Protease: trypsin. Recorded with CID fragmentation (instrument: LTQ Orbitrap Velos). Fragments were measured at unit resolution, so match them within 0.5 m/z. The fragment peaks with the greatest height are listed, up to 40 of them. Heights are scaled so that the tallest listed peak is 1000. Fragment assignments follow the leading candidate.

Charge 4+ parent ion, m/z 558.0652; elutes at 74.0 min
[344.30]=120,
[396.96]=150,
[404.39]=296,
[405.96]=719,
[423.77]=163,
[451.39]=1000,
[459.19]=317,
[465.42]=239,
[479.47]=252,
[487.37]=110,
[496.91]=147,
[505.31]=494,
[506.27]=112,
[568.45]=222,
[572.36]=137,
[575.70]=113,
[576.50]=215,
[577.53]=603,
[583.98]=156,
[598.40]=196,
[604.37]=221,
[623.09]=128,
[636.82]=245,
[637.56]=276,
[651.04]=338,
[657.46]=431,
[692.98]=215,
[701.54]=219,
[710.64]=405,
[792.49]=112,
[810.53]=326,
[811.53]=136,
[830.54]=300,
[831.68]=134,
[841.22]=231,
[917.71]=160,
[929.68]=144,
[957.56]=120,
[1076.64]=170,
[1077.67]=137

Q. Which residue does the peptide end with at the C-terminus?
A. Lysine, i.e. K.

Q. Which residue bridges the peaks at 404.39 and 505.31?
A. Difference 100.92, in line with threonine (T) (residue mass 101.05).

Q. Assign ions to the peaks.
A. {"y1 +K(itraq8)": 451.39, "y2 +F": 598.40, "y4 +PD": 810.53, "y4 2+": 405.96, "y5 +F": 957.56, "y5 2+": 479.47, "y7 2+ +PV": 577.53, "y8 2+ +M(ox)": 651.04, "b1 +(itraq8)-V": 404.39, "b2 +T": 505.31, "b4 +PV": 701.54, "b5 +E": 830.54, "b6 +V": 929.68, "b7 +M(ox)": 1076.64, "b9 2+ +PV": 636.82, "b10 2+ +F": 710.64, "y4-H2O": 792.49, "y7-H2O 2+": 568.45, "b2-H2O": 487.37, "b2 13C": 506.27, "y4 13C": 811.53, "b5 13C": 831.68, "b7 13C": 1077.67}

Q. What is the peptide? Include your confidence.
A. (itraq8)-VTPVEVM(ox)PVFPDFK(itraq8) (confidence 99%)